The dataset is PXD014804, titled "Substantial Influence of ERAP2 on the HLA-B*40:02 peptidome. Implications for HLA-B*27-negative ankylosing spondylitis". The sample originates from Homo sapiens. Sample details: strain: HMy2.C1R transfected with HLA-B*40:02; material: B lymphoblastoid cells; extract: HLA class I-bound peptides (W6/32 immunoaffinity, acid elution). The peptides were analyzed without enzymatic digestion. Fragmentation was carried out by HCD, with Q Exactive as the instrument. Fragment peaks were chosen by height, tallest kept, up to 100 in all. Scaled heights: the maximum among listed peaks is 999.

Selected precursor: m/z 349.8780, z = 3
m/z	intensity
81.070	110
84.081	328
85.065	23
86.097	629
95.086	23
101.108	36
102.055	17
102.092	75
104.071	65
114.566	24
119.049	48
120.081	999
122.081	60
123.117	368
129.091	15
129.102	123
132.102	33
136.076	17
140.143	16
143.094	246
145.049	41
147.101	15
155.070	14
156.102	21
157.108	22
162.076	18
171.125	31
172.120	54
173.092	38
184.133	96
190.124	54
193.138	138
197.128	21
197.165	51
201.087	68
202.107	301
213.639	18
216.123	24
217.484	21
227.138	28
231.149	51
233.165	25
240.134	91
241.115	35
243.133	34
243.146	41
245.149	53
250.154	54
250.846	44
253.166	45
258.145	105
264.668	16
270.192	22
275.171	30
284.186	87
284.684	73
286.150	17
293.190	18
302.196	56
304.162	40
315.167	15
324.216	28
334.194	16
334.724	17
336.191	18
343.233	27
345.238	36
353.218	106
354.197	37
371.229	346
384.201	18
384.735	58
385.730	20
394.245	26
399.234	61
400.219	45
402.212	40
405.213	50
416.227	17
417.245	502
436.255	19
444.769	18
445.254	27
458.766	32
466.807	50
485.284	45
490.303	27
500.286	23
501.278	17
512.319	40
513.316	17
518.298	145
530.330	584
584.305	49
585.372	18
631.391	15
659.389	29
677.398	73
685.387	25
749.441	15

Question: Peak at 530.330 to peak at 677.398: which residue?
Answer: The residue mass of phenylalanine (F) is 147.068, which matches the gap of 147.068.

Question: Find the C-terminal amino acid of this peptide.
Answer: Leucine or isoleucine, written L/I.

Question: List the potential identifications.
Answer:
1) KEIFLREL (0.99)

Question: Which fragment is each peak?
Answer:
imm(K-NH3): 84.081
imm(L/I): 86.097
a1: 101.108
imm(E): 102.055
imm(F): 120.081
y1: 132.102
b2-H2O: 240.134
b2-NH3: 241.115
y2-H2O: 243.133
b2: 258.145
int(LR): 270.192
int(RE): 286.150
a3: 343.233
b3-H2O: 353.218
b3: 371.229
b6-NH3^2: 385.730
b6^2: 394.245
y3-H2O: 399.234
y3-NH3: 400.219
y3: 417.245
b7^2: 458.766
a4: 490.303
b4-H2O: 500.286
y4-H2O: 512.319
b4: 518.298
y4: 530.330
y5-H2O: 659.389
y5: 677.398

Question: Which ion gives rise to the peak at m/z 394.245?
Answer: The peak at m/z 394.245 comes from b6^2, that is, the first 6 residues (KEIFLR), charge 2+.